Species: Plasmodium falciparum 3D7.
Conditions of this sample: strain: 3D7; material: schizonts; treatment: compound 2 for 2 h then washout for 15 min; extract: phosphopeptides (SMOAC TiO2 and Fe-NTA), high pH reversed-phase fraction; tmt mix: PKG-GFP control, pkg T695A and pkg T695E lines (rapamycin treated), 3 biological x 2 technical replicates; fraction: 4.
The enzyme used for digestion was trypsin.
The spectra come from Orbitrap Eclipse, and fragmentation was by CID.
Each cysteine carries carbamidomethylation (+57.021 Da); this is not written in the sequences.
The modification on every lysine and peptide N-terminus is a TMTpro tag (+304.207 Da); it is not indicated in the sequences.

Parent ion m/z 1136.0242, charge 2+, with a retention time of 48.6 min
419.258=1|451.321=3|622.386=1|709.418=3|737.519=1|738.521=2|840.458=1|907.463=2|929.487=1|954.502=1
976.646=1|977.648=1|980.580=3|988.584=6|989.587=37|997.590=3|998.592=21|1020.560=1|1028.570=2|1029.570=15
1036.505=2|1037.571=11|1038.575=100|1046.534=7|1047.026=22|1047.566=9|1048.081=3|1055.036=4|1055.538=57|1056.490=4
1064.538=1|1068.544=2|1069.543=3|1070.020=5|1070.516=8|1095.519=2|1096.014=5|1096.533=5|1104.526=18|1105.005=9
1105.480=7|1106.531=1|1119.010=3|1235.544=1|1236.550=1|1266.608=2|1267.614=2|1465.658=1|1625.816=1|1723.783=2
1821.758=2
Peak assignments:
451.321: y1 +K
622.386: y3 +GN
709.418: y4 +S
840.458: y5 +M
954.502: y6 +N
1068.544: y7 +N
1235.544: y8 +S(ph)
419.258: b1 +N
907.463: b5
1036.505: b6 +E
1266.608: y9-H3PO4
1236.550: y8 isotope
1267.614: y9-H3PO4 isotope
Sequence: NM(ox)NNLES(ph)NNMSGNK (probable, 90%)
PTMs: oxidation on M2 and phosphorylation on S7
Theoretical neutral mass: 2270.0318 Da
Precursor mass error: +0.9 ppm
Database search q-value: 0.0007
Source protein: RNA-binding protein, putative (PF3D7_1110400, Q8IIQ7)
Position in protein: 614-627
Organism: Plasmodium falciparum
Order not shown by the fragments: M2-L5, G12-N13